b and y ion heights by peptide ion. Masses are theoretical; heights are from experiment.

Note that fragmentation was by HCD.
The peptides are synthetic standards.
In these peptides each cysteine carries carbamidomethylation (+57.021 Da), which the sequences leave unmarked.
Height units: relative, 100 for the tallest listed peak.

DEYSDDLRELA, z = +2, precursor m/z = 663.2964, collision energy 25
203.139|9 y2
245.077|100 b2
332.182|2 y3
408.140|22 b3
488.283|15 y4
495.172|8 b4
497.709|2 b8 2+
541.262|32 y9 2+
562.231|19 b9 2+
601.367|17 y5
610.199|1 b5
618.773|6 b10 2+
725.226|2 b6
831.421|25 y7
838.310|1 b7
918.453|59 y8
994.411|4 b8
1081.516|31 y9
1123.454|24 b9
1236.538|1 b10

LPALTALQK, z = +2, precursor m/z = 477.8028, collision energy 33
147.113|16 y1
211.144|14 b2
275.171|12 y2
282.181|18 b3
388.255|10 y3
395.265|1 b4
421.261|100 y8 2+
459.293|12 y4
560.340|32 y5
567.350|11 b6
673.424|50 y6
744.461|66 y7
841.514|24 y8

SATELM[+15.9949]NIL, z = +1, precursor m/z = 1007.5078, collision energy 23
389.167|2 b4
502.251|5 b5
506.264|14 y4
619.348|7 y5
649.286|15 b6
748.391|2 y6
763.329|22 b7
849.439|5 y7
876.413|100 b8

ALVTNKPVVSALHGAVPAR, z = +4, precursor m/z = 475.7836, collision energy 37
175.119|19 y1
185.128|39 b2
246.156|1 y2
284.197|2 b3
343.209|23 y3
354.201|43 y7 2+
410.743|5 y8 2+
425.251|5 y13 3+
442.277|9 y4
446.262|4 y9 2+
467.949|3 y14 3+
489.778|15 y10 2+
505.963|1 y15 3+
513.314|15 y5
539.312|18 y11 2+
539.646|2 y16 3+
540.824|2 b11 2+
570.336|100 y6
572.669|2 y17 3+
588.846|11 y12 2+
637.372|50 y13 2+
701.420|4 y14 2+
707.395|59 y7
758.441|1 y15 2+
820.479|19 y8
891.516|12 y9
978.548|32 y10
1009.604|2 b10
1077.616|20 y11
1176.685|4 y12
1273.738|8 y13

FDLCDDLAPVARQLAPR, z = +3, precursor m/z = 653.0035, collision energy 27
175.119|2 y1
263.103|32 b2
376.187|11 b3
406.248|2 y7 2+
504.309|25 y9 2+
536.217|3 b4
539.828|27 y10 2+
596.370|25 y11 2+
651.244|3 b5
653.883|38 y12 2+
711.397|85 y13 2+
766.271|2 b6
791.412|100 y14 2+
847.954|44 y15 2+
905.467|23 y16 2+
950.392|1 b8

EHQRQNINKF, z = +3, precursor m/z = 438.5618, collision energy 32
166.086|100 y1
261.158|10 y4 2+
267.109|51 b2
294.181|24 y2
395.167|7 b3
397.189|36 b6 2+
408.224|14 y3
453.731|9 b7 2+
460.259|7 y7 2+
524.288|14 y8 2+
551.268|6 b4
574.800|14 b9 2+
592.818|3 y9 2+
793.370|23 b6
906.454|9 b7
1020.497|7 b8

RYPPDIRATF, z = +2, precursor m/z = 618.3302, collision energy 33
166.086|7 y1
267.134|4 y2
320.172|14 b2
449.748|11 b7 2+
458.748|11 y8 2+
607.356|100 y5
629.304|96 b5
742.388|4 b6
819.436|4 y7
916.489|25 y8
1079.552|11 y9

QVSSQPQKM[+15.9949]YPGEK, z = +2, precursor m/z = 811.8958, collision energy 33
147.113|15 y1
228.134|27 b2
315.166|16 b3
333.177|10 y3
402.198|15 b4
430.230|99 y4
547.271|32 y9 2+
593.293|24 y5
698.332|23 y12 2+
740.328|16 y6
747.867|14 y13 2+
868.423|14 y7
1093.535|100 y9
1193.562|14 b10
1395.657|41 y12

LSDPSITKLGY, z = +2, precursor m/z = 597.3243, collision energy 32
182.081|18 y1
201.123|19 b2
239.103|13 y2
316.150|17 b3
352.187|4 y3
413.203|3 b4
439.753|100 y8 2+
480.282|21 y4
497.266|8 y9 2+
500.235|3 b5
581.329|55 y5
694.413|25 y6
714.367|2 b7
781.445|36 y7
842.462|8 b8
878.498|69 y8
955.546|3 b9
993.525|10 y9
1012.567|2 b10
1080.557|11 y10